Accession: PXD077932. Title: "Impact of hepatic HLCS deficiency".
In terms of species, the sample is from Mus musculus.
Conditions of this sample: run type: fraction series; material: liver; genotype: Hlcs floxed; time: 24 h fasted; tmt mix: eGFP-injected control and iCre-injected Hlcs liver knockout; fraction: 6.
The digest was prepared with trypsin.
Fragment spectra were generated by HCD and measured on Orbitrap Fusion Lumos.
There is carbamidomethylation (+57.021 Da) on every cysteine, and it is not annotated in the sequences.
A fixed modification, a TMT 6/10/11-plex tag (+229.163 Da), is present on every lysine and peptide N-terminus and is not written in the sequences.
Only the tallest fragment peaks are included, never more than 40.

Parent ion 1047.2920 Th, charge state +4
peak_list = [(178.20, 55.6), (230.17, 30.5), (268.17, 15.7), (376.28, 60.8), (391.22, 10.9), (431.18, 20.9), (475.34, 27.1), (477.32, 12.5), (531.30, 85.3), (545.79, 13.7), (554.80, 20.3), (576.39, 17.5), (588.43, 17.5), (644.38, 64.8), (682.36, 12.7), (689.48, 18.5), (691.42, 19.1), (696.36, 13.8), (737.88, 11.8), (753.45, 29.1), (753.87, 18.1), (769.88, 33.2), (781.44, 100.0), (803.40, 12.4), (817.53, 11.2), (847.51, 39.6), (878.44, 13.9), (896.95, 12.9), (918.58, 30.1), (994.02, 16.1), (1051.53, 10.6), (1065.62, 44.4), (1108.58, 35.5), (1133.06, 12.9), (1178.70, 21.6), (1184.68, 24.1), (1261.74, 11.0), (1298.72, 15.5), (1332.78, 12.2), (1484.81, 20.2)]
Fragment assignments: 376.28 (y(1) +K) | 475.34 (y(2) +V) | 588.43 (y(3) +L) | 689.48 (y(4) +T) | 817.53 (y(5) +Q) | 918.58 (y(6) +T) | 1184.68 (y(8) +HE) | 1298.72 (y(9) +N) | 1484.81 (y(10) +W) | 994.02 (y(15)²⁺) | 531.30 (b(3) +SVD) | 644.38 (b(4) +L) | 781.44 (b(5) +H) | 391.22 (b(5)²⁺) | 1108.58 (b(8) +PTE) | 554.80 (b(8)²⁺) | 696.36 (b(10)²⁺ +PW) | 769.88 (b(11)²⁺ +M[Oxidation]) | 545.79 (b(8)-H2O²⁺) | 753.45 (a(5)) | 431.18 (PWM[Oxidation] internal) | 230.17 (tag ion)
Potential peptides:
#1 SVDLHPTEPWM[Oxidation]LASLYNGSVCVWNHETQTLVK (good)
Molecular formula: C182[13C]8H291N45[15N]2O55S2 | Calculated monoisotopic mass: 4185.1069 Da | Bonds covered: 16 of 31 | Source protein: Coatomer subunit beta' (Copb2, O55029) | Taxon: Mus musculus | Observed mass: 4185.139 Da | Order taken from the database: S1-D3, P6-E8, P9-W10, L12-N17, G18-V22, H25-E26